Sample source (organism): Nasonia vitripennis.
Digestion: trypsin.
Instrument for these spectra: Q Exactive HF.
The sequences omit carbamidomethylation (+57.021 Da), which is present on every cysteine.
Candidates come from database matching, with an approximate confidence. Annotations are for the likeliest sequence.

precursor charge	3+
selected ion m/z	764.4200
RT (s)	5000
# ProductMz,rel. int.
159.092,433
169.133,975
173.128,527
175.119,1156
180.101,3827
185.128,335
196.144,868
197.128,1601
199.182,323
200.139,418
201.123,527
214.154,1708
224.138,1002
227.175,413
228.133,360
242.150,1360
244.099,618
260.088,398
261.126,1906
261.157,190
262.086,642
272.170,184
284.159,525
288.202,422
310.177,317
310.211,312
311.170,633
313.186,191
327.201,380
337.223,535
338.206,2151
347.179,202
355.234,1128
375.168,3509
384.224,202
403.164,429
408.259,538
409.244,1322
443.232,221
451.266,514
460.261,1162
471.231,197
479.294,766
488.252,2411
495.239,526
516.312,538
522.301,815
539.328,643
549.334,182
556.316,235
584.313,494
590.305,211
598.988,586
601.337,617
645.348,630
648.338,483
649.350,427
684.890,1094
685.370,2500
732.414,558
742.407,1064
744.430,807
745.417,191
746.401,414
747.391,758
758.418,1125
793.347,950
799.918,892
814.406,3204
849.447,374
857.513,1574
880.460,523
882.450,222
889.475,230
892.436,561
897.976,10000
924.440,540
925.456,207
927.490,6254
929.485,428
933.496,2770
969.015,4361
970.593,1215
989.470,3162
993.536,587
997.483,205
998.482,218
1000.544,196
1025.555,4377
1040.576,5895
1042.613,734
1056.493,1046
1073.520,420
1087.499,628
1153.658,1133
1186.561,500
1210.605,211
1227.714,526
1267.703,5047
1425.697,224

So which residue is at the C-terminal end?
Arginine, R.

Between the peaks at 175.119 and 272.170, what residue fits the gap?
Difference 97.051, in line with proline (P) (residue mass 97.053).

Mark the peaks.
175.119  y1
214.154  a2
224.138  b2-H2O
242.150  b2
272.170  y2
337.223  b3-H2O
338.206  b3-NH3
355.234  b3
408.259  b4-H2O
409.244  b4-NH3
479.294  b5-H2O
549.334  y10(2+)
684.890  y13(2+)
742.407  y14(2+)
758.418  precursor-H2O(3+)
799.918  y15(2+)
849.447  y16(2+)
897.976  y17(2+)
933.496  y18(2+)
969.015  y19(2+)
1025.555  y20(2+)

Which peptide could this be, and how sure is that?
QLLAAPVDDAAEILAGRFPAPR
Confidence: 99%

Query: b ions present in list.
b2 and b3.